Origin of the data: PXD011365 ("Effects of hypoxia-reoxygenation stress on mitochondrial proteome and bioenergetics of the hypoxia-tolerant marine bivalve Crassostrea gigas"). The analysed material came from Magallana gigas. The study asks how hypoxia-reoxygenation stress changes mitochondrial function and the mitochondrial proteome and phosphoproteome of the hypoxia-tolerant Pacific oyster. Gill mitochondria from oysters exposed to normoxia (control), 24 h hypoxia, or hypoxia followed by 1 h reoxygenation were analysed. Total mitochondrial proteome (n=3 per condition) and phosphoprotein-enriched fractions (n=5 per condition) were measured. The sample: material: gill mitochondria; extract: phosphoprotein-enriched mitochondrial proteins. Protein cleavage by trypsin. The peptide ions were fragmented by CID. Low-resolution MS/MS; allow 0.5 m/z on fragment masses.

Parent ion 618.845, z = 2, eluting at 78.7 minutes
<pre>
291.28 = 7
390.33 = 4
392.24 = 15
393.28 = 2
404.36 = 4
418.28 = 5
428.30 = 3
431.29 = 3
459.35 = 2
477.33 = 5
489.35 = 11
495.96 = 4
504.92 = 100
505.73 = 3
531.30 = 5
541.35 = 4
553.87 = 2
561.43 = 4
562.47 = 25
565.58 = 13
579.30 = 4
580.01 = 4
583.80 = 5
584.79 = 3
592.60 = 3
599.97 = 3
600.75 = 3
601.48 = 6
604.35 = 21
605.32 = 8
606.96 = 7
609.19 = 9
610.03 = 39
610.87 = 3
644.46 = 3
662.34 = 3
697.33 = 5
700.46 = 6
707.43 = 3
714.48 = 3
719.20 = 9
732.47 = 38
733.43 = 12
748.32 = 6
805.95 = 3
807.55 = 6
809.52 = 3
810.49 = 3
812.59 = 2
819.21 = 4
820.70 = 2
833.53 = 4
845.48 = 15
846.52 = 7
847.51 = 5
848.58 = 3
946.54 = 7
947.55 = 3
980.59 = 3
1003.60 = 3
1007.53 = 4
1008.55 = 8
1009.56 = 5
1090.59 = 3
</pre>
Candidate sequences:
#1 LDYLKDVVGSK: 0.99
Modifications: none
Theoretical neutral mass: 1235.6762 Da
Bonds covered: 10 of 10
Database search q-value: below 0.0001
Precursor neutral mass: 1235.675 Da
Order not fixed by the main ion series: none
Identified fragments: {"504.92": "y9^2", "610.03": "precursor-H2O^2", "732.47": "y7", "562.47": "y10^2", "604.35": "y6", "845.48": "y8", "392.24": "b3", "733.43": "y7+i", "489.35": "y5", "1008.55": "y9", "605.32": "y6+i", "846.52": "y8+i", "946.54": "b8", "291.28": "y3", "748.32": "b6", "477.33": "a4", "847.51": "b7", "1009.56": "y9+i", "390.33": "y4", "714.48": "y7-H2O", "1003.60": "b9", "848.58": "b7+i", "947.55": "b8+i", "1090.59": "b10", "393.28": "b3+i"}